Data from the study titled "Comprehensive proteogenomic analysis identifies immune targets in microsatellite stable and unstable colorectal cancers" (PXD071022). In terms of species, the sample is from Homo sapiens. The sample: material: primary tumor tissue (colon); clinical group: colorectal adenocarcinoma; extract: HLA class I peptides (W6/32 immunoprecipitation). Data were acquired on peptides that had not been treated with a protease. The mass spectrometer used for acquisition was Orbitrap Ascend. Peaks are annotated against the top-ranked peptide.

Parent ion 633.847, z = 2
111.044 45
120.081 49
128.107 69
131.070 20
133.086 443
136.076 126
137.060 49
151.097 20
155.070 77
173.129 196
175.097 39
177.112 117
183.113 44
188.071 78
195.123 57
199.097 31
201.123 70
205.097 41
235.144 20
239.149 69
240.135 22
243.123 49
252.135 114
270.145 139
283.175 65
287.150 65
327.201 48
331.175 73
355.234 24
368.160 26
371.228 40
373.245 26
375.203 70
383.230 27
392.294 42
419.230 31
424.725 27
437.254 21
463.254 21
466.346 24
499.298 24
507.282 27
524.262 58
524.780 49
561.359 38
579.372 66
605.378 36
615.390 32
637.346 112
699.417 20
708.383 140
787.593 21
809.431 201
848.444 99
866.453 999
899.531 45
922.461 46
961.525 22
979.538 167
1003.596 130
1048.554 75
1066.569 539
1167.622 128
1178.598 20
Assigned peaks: 866.453: y7, 1066.569: y9, 809.431: y6, 173.129: a2, 979.538: y8, 708.383: y5, 270.145: b3-H2O, 1167.622: y10, 136.076: imm. Y, 637.346: y4, 848.444: y7-H2O, 1048.554: y9-H2O, 201.123: b2, 524.262: y3, 524.780: y9-H2O++, 899.531: b9, 183.113: b2-H2O, 205.097: y1, 383.230: b4-H2O, 424.725: y7-H2O++, 368.160: y2, 961.525: y8-H2O
Assignment: VTSIGTAIRYW
Estimated probability: 99%
Mods: none
Intensity explained: 58%
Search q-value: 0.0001
From protein: E3 ubiquitin-protein ligase MARCHF6 (MARCHF6, O60337)
Location: 83-93
Measured neutral mass: 1265.679 Da
Stretches of unproven order: none